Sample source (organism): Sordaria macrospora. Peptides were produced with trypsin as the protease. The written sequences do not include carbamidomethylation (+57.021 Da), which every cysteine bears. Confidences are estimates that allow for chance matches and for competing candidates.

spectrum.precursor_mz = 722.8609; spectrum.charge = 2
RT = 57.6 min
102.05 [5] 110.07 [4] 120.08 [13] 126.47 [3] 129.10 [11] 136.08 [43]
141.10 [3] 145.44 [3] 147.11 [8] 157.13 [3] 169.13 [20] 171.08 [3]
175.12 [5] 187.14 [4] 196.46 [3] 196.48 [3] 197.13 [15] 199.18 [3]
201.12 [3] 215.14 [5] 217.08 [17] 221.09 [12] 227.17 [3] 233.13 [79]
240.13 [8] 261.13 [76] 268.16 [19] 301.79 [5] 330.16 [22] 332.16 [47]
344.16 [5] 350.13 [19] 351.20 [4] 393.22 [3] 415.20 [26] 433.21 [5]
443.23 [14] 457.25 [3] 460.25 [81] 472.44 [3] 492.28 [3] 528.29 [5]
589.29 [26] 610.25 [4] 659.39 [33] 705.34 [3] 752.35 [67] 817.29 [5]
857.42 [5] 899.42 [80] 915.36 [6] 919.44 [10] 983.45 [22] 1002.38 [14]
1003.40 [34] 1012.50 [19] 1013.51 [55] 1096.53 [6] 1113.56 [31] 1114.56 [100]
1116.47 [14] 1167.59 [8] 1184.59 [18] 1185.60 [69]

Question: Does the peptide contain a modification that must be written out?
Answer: Yes. Modification entry: oxidation on M1.

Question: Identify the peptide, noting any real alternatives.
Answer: M[Oxidation]LATLFYEPSTR
Reliability: 99%
Lower-ranked matches: -

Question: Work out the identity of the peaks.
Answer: y1 (175.12), y4 (460.25), y5 (589.29), y6 (752.35), y7 (899.42), y8 (1012.50), y9 (1113.56), y10 (1184.59), b2 (261.13), b3 (332.16), b4 (433.21), y4-NH3 (443.23), y9-NH3 (1096.53), b2-CH4SO (197.13), b3-CH4SO (268.16), b4-H2O (415.20), b5-H2O (528.29), a2 (233.13), internal-TL-CO (187.14), internal-TL (215.14), E immonium (102.05), F immonium (120.08), Y immonium (136.08)

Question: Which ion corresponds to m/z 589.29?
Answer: The peak at m/z 589.29 is y5: the last 5 residues (EPSTR), charge 1+.